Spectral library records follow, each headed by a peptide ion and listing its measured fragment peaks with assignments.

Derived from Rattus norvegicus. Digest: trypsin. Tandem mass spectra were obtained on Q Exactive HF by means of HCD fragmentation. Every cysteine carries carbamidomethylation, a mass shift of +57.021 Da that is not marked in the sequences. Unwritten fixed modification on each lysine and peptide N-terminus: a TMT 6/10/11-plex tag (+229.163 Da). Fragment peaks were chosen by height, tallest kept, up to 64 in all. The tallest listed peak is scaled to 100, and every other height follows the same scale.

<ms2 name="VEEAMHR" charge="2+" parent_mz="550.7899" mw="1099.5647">
<msms>
<Peak mz="101.071" intensity="5"/>
<Peak mz="110.072" intensity="22" annotation="imm H"/>
<Peak mz="112.087" intensity="5" annotation="imm R-NH3"/>
<Peak mz="115.087" intensity="4"/>
<Peak mz="120.081" intensity="14"/>
<Peak mz="133.061" intensity="9"/>
<Peak mz="143.118" intensity="100"/>
<Peak mz="158.092" intensity="6" annotation="y1-NH3"/>
<Peak mz="175.119" intensity="36" annotation="y1"/>
<Peak mz="178.053" intensity="8"/>
<Peak mz="210.026" intensity="6"/>
<Peak mz="217.082" intensity="6"/>
<Peak mz="217.335" intensity="21"/>
<Peak mz="217.362" intensity="5"/>
<Peak mz="221.084" intensity="4"/>
<Peak mz="221.128" intensity="3"/>
<Peak mz="230.171" intensity="20" annotation="cleaved tag"/>
<Peak mz="234.108" intensity="22"/>
<Peak mz="239.096" intensity="11"/>
<Peak mz="244.094" intensity="6"/>
<Peak mz="245.164" intensity="4"/>
<Peak mz="248.181" intensity="7"/>
<Peak mz="249.124" intensity="12"/>
<Peak mz="272.071" intensity="4"/>
<Peak mz="272.171" intensity="3"/>
<Peak mz="273.159" intensity="3"/>
<Peak mz="290.149" intensity="4"/>
<Peak mz="290.186" intensity="94"/>
<Peak mz="299.059" intensity="3"/>
<Peak mz="304.311" intensity="3"/>
<Peak mz="318.182" intensity="28"/>
<Peak mz="329.240" intensity="4" annotation="b1"/>
<Peak mz="363.167" intensity="21"/>
<Peak mz="374.205" intensity="3"/>
<Peak mz="376.276" intensity="7"/>
<Peak mz="381.179" intensity="6"/>
<Peak mz="389.225" intensity="4"/>
<Peak mz="414.292" intensity="5"/>
<Peak mz="419.232" intensity="11"/>
<Peak mz="442.325" intensity="6"/>
<Peak mz="460.238" intensity="3"/>
<Peak mz="463.736" intensity="3" annotation="b6(2+)"/>
<Peak mz="488.255" intensity="8"/>
<Peak mz="505.326" intensity="3"/>
<Peak mz="516.235" intensity="3"/>
<Peak mz="518.273" intensity="7"/>
<Peak mz="520.769" intensity="4"/>
<Peak mz="533.270" intensity="17"/>
<Peak mz="534.264" intensity="5"/>
<Peak mz="541.293" intensity="3"/>
<Peak mz="541.783" intensity="5" annotation="prec-H2O(2+)"/>
<Peak mz="542.286" intensity="9" annotation="prec-NH3(2+)"/>
<Peak mz="545.954" intensity="3"/>
<Peak mz="579.384" intensity="4"/>
<Peak mz="587.321" intensity="4" annotation="b3"/>
<Peak mz="600.353" intensity="3"/>
<Peak mz="630.320" intensity="10"/>
<Peak mz="633.375" intensity="3"/>
<Peak mz="658.357" intensity="4" annotation="b4"/>
<Peak mz="747.886" intensity="3"/>
<Peak mz="789.395" intensity="6" annotation="b5"/>
<Peak mz="887.452" intensity="3"/>
<Peak mz="926.453" intensity="5" annotation="b6"/>
<Peak mz="943.451" intensity="7"/>
</msms>
</ms2>
Certainty: probable, 95%

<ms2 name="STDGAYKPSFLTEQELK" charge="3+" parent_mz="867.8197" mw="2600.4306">
<msms>
<Peak mz="101.072" intensity="14" annotation="imm Q"/>
<Peak mz="110.072" intensity="21"/>
<Peak mz="120.081" intensity="18" annotation="imm F"/>
<Peak mz="136.076" intensity="14" annotation="imm Y"/>
<Peak mz="138.055" intensity="18"/>
<Peak mz="168.066" intensity="11"/>
<Peak mz="175.120" intensity="16"/>
<Peak mz="204.086" intensity="22"/>
<Peak mz="217.082" intensity="12" annotation="int(TD)"/>
<Peak mz="230.170" intensity="100" annotation="cleaved tag"/>
<Peak mz="248.181" intensity="32"/>
<Peak mz="304.308" intensity="17"/>
<Peak mz="317.204" intensity="12" annotation="b1"/>
<Peak mz="376.276" intensity="82" annotation="y1"/>
<Peak mz="467.220" intensity="15"/>
<Peak mz="473.329" intensity="15"/>
<Peak mz="489.361" intensity="36" annotation="y2"/>
<Peak mz="533.278" intensity="77" annotation="b3"/>
<Peak mz="536.796" intensity="49"/>
<Peak mz="577.338" intensity="14"/>
<Peak mz="591.332" intensity="90" annotation="b7(2+)"/>
<Peak mz="618.411" intensity="20" annotation="y3"/>
<Peak mz="635.392" intensity="12"/>
<Peak mz="683.379" intensity="18" annotation="b9(2+)"/>
<Peak mz="719.362" intensity="15"/>
<Peak mz="742.915" intensity="12"/>
<Peak mz="746.464" intensity="30" annotation="y4"/>
<Peak mz="756.910" intensity="31" annotation="b10(2+)"/>
<Peak mz="802.433" intensity="13"/>
<Peak mz="813.449" intensity="41" annotation="b11(2+)"/>
<Peak mz="817.905" intensity="16"/>
<Peak mz="824.412" intensity="15" annotation="b6"/>
<Peak mz="835.432" intensity="25"/>
<Peak mz="846.451" intensity="10"/>
<Peak mz="850.451" intensity="14"/>
<Peak mz="853.148" intensity="13"/>
<Peak mz="853.470" intensity="23"/>
<Peak mz="858.453" intensity="15"/>
<Peak mz="858.935" intensity="11"/>
<Peak mz="861.050" intensity="12"/>
<Peak mz="861.365" intensity="23"/>
<Peak mz="861.839" intensity="34"/>
<Peak mz="862.156" intensity="50" annotation="prec-NH3(3+)"/>
<Peak mz="863.977" intensity="22" annotation="b12(2+)"/>
<Peak mz="875.508" intensity="16" annotation="y5"/>
<Peak mz="889.526" intensity="13" annotation="y11(2+)"/>
<Peak mz="903.478" intensity="10"/>
<Peak mz="928.492" intensity="28" annotation="b13(2+)"/>
<Peak mz="945.467" intensity="11"/>
<Peak mz="976.552" intensity="41" annotation="y6"/>
<Peak mz="992.530" intensity="19" annotation="b14(2+)"/>
<Peak mz="1008.040" intensity="12"/>
<Peak mz="1035.089" intensity="54" annotation="y14(2+)"/>
<Peak mz="1057.047" intensity="32" annotation="b15(2+)"/>
<Peak mz="1072.585" intensity="23"/>
<Peak mz="1089.640" intensity="18" annotation="y7"/>
<Peak mz="1113.595" intensity="15" annotation="b16(2+)"/>
<Peak mz="1143.126" intensity="11" annotation="y16(2+)"/>
<Peak mz="1181.656" intensity="12" annotation="b7"/>
<Peak mz="1186.644" intensity="16"/>
<Peak mz="1214.162" intensity="13"/>
<Peak mz="1222.177" intensity="31"/>
<Peak mz="1222.664" intensity="89"/>
<Peak mz="1420.785" intensity="35" annotation="y10"/>
</msms>
</ms2>
Certainty: secure, 99%

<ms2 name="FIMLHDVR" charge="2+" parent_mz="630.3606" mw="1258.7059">
<msms>
<Peak mz="101.071" intensity="4"/>
<Peak mz="102.055" intensity="5"/>
<Peak mz="110.072" intensity="27" annotation="imm H"/>
<Peak mz="120.081" intensity="12" annotation="imm F"/>
<Peak mz="136.076" intensity="12"/>
<Peak mz="158.092" intensity="3" annotation="y1-NH3"/>
<Peak mz="175.119" intensity="25" annotation="y1"/>
<Peak mz="203.067" intensity="4"/>
<Peak mz="230.171" intensity="47" annotation="cleaved tag"/>
<Peak mz="248.181" intensity="22"/>
<Peak mz="253.093" intensity="4"/>
<Peak mz="257.162" intensity="4" annotation="y2-NH3"/>
<Peak mz="272.086" intensity="4"/>
<Peak mz="273.212" intensity="6"/>
<Peak mz="274.188" intensity="100" annotation="y2"/>
<Peak mz="301.208" intensity="21"/>
<Peak mz="303.177" intensity="3"/>
<Peak mz="343.255" intensity="5"/>
<Peak mz="349.244" intensity="4" annotation="a1"/>
<Peak mz="372.283" intensity="5"/>
<Peak mz="376.276" intensity="26"/>
<Peak mz="377.235" intensity="9" annotation="b1"/>
<Peak mz="400.276" intensity="37"/>
<Peak mz="433.296" intensity="3"/>
<Peak mz="471.307" intensity="8"/>
<Peak mz="472.302" intensity="9"/>
<Peak mz="473.331" intensity="13"/>
<Peak mz="490.321" intensity="9" annotation="b2"/>
<Peak mz="491.310" intensity="4"/>
<Peak mz="493.771" intensity="8" annotation="b6(2+)"/>
<Peak mz="499.345" intensity="29"/>
<Peak mz="504.336" intensity="8"/>
<Peak mz="517.359" intensity="5"/>
<Peak mz="544.324" intensity="4"/>
<Peak mz="544.850" intensity="5"/>
<Peak mz="585.388" intensity="17"/>
<Peak mz="586.380" intensity="4"/>
<Peak mz="603.403" intensity="4"/>
<Peak mz="620.352" intensity="4"/>
<Peak mz="621.365" intensity="14" annotation="b3"/>
<Peak mz="621.848" intensity="4" annotation="prec-NH3(2+)"/>
<Peak mz="672.415" intensity="6"/>
<Peak mz="675.426" intensity="5"/>
<Peak mz="696.428" intensity="4"/>
<Peak mz="708.930" intensity="4"/>
<Peak mz="709.417" intensity="3"/>
<Peak mz="734.449" intensity="15" annotation="b4"/>
<Peak mz="735.439" intensity="3"/>
<Peak mz="740.403" intensity="3"/>
<Peak mz="770.393" intensity="3" annotation="y6"/>
<Peak mz="787.441" intensity="15"/>
<Peak mz="809.498" intensity="3"/>
<Peak mz="820.953" intensity="3"/>
<Peak mz="856.429" intensity="4"/>
<Peak mz="865.525" intensity="4"/>
<Peak mz="866.504" intensity="3"/>
<Peak mz="871.480" intensity="3"/>
<Peak mz="874.460" intensity="3"/>
<Peak mz="883.490" intensity="5" annotation="y7"/>
<Peak mz="986.537" intensity="33" annotation="b6"/>
<Peak mz="1076.536" intensity="11"/>
<Peak mz="1101.583" intensity="5"/>
<Peak mz="1102.589" intensity="10"/>
<Peak mz="1147.564" intensity="4"/>
</msms>
</ms2>
Certainty: secure, 98%

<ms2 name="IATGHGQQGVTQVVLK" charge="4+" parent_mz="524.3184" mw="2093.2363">
<msms>
<Peak mz="101.071" intensity="13" annotation="imm Q"/>
<Peak mz="110.072" intensity="8" annotation="imm H"/>
<Peak mz="120.081" intensity="13"/>
<Peak mz="136.076" intensity="7"/>
<Peak mz="147.077" intensity="6"/>
<Peak mz="216.812" intensity="6"/>
<Peak mz="216.834" intensity="12"/>
<Peak mz="216.859" intensity="5"/>
<Peak mz="217.069" intensity="6"/>
<Peak mz="230.115" intensity="7" annotation="int(TQ)"/>
<Peak mz="230.171" intensity="36" annotation="cleaved tag"/>
<Peak mz="248.181" intensity="7"/>
<Peak mz="345.199" intensity="12"/>
<Peak mz="376.276" intensity="85" annotation="y1"/>
<Peak mz="386.217" intensity="16"/>
<Peak mz="392.700" intensity="6"/>
<Peak mz="411.693" intensity="9"/>
<Peak mz="427.572" intensity="6"/>
<Peak mz="444.268" intensity="7"/>
<Peak mz="447.754" intensity="9" annotation="b7(2+)"/>
<Peak mz="456.269" intensity="5"/>
<Peak mz="476.218" intensity="5"/>
<Peak mz="479.250" intensity="16"/>
<Peak mz="489.361" intensity="100" annotation="y2"/>
<Peak mz="493.232" intensity="5"/>
<Peak mz="503.275" intensity="5" annotation="b8-NH3(2+)"/>
<Peak mz="511.784" intensity="14" annotation="b8(2+)"/>
<Peak mz="514.323" intensity="7"/>
<Peak mz="518.279" intensity="5"/>
<Peak mz="531.786" intensity="5" annotation="b9-NH3(2+)"/>
<Peak mz="540.294" intensity="47" annotation="b9(2+)"/>
<Peak mz="557.354" intensity="5"/>
<Peak mz="558.358" intensity="8"/>
<Peak mz="575.832" intensity="16"/>
<Peak mz="588.430" intensity="38" annotation="y3"/>
<Peak mz="589.829" intensity="34" annotation="b10(2+)"/>
<Peak mz="602.451" intensity="7"/>
<Peak mz="603.452" intensity="10"/>
<Peak mz="607.284" intensity="10"/>
<Peak mz="614.337" intensity="12"/>
<Peak mz="618.365" intensity="6"/>
<Peak mz="620.403" intensity="6"/>
<Peak mz="625.389" intensity="5"/>
<Peak mz="631.348" intensity="32" annotation="b11-H2O(2+)"/>
<Peak mz="640.354" intensity="12" annotation="b11(2+)"/>
<Peak mz="648.864" intensity="7"/>
<Peak mz="671.442" intensity="6"/>
<Peak mz="687.501" intensity="10" annotation="y4"/>
<Peak mz="695.375" intensity="16" annotation="b12-H2O(2+)"/>
<Peak mz="702.516" intensity="8"/>
<Peak mz="704.381" intensity="25" annotation="b12(2+)"/>
<Peak mz="706.850" intensity="9"/>
<Peak mz="707.352" intensity="21"/>
<Peak mz="707.849" intensity="25"/>
<Peak mz="731.429" intensity="5"/>
<Peak mz="753.912" intensity="5" annotation="b13(2+)"/>
<Peak mz="754.417" intensity="6" annotation="b13(2+) 13C"/>
<Peak mz="788.454" intensity="7"/>
<Peak mz="800.397" intensity="8"/>
<Peak mz="816.535" intensity="5"/>
<Peak mz="817.540" intensity="7"/>
<Peak mz="844.455" intensity="5"/>
<Peak mz="888.582" intensity="18"/>
<Peak mz="889.582" intensity="32"/>
</msms>
</ms2>
Certainty: secure, 99%

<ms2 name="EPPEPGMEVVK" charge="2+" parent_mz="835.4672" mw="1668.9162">
<msms>
<Peak mz="110.071" intensity="5"/>
<Peak mz="175.119" intensity="6"/>
<Peak mz="176.160" intensity="4"/>
<Peak mz="230.171" intensity="39" annotation="cleaved tag"/>
<Peak mz="248.182" intensity="3"/>
<Peak mz="304.289" intensity="3"/>
<Peak mz="324.156" intensity="8" annotation="int(PPE)"/>
<Peak mz="331.218" intensity="17" annotation="a1"/>
<Peak mz="359.213" intensity="76" annotation="b1"/>
<Peak mz="376.276" intensity="30" annotation="y1"/>
<Peak mz="377.234" intensity="5"/>
<Peak mz="417.205" intensity="3"/>
<Peak mz="456.266" intensity="10" annotation="b2"/>
<Peak mz="475.344" intensity="9" annotation="y2"/>
<Peak mz="478.231" intensity="3" annotation="int(PPEPG)"/>
<Peak mz="490.324" intensity="4"/>
<Peak mz="494.789" intensity="6" annotation="y7(2+)"/>
<Peak mz="574.415" intensity="7" annotation="y3"/>
<Peak mz="619.366" intensity="4"/>
<Peak mz="620.349" intensity="3"/>
<Peak mz="624.804" intensity="15"/>
<Peak mz="654.367" intensity="4" annotation="a4"/>
<Peak mz="655.866" intensity="4"/>
<Peak mz="656.364" intensity="100" annotation="y10(2+)"/>
<Peak mz="665.342" intensity="5"/>
<Peak mz="682.361" intensity="23" annotation="b4"/>
<Peak mz="703.459" intensity="4" annotation="y4"/>
<Peak mz="734.393" intensity="44"/>
<Peak mz="736.383" intensity="16"/>
<Peak mz="749.390" intensity="3"/>
<Peak mz="780.378" intensity="3"/>
<Peak mz="791.427" intensity="11"/>
<Peak mz="792.417" intensity="3"/>
<Peak mz="802.928" intensity="4"/>
<Peak mz="803.435" intensity="5"/>
<Peak mz="804.443" intensity="8"/>
<Peak mz="804.928" intensity="5"/>
<Peak mz="807.445" intensity="17"/>
<Peak mz="817.447" intensity="4"/>
<Peak mz="825.932" intensity="3"/>
<Peak mz="826.453" intensity="9" annotation="prec-H2O(2+)"/>
<Peak mz="827.436" intensity="3"/>
<Peak mz="936.456" intensity="3"/>
<Peak mz="967.463" intensity="3"/>
<Peak mz="988.573" intensity="30" annotation="y7"/>
<Peak mz="1021.482" intensity="4"/>
<Peak mz="1039.496" intensity="3"/>
<Peak mz="1096.518" intensity="4" annotation="b8"/>
<Peak mz="1117.609" intensity="3" annotation="y8"/>
<Peak mz="1151.543" intensity="6"/>
<Peak mz="1154.586" intensity="3"/>
<Peak mz="1195.598" intensity="4" annotation="b9"/>
<Peak mz="1214.675" intensity="7" annotation="y9"/>
<Peak mz="1215.664" intensity="5"/>
<Peak mz="1239.610" intensity="4"/>
<Peak mz="1248.594" intensity="5"/>
<Peak mz="1294.665" intensity="4" annotation="b10"/>
<Peak mz="1311.719" intensity="43" annotation="y10"/>
<Peak mz="1335.626" intensity="3"/>
<Peak mz="1440.754" intensity="3"/>
<Peak mz="1511.792" intensity="5"/>
<Peak mz="1512.798" intensity="11"/>
<Peak mz="1513.792" intensity="11"/>
<Peak mz="1516.772" intensity="4"/>
</msms>
</ms2>
Certainty: secure, 99%